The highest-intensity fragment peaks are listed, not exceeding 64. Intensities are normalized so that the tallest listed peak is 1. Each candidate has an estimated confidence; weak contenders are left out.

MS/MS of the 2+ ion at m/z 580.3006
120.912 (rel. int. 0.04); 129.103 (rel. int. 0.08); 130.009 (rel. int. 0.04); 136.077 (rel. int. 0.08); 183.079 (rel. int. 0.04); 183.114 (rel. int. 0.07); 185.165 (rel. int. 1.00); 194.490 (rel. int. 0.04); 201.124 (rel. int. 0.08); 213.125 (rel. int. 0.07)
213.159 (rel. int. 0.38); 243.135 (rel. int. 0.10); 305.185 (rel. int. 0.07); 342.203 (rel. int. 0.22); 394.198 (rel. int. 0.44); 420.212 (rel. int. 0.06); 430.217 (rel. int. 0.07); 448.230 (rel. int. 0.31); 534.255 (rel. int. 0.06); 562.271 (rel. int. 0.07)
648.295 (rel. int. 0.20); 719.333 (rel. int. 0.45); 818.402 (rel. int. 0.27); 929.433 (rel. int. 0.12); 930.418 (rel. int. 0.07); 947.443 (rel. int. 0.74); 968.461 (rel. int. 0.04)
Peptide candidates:
#1 VIEVANNDGTK | 99%
Mods: none | Molecular formula: C48H82N14O19 | Calculated monoisotopic mass: 1158.5881 Da | Error: -1.2 ppm | Intensity explained: 73% | From protein: Glutathione reductase (AO090005001092, Q2UQV0) | Residues: 127-137
Explained peaks: 305.185 = y(3) | 420.212 = y(4) | 534.255 = y(5) | 648.295 = y(6) | 719.333 = y(7) | 818.402 = y(8) | 947.443 = y(9) | 213.159 = b(2) | 342.203 = b(3) | 129.103 = y(1)-18 | 929.433 = y(9)-18 | 930.418 = y(9)-17 | 185.165 = a(2) | 243.135 = int IE

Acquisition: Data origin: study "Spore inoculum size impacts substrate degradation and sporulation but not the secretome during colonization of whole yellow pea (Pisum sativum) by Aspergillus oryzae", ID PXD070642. The study covers Lathyrus oleraceus and Aspergillus oryzae RIB40. Sample details: material: aqueous extract of colonized pea; time: 7 days; medium: whole yellow pea (solid-state fermentation). The sample was digested using trypsin. Spectra from Orbitrap Exploris 480.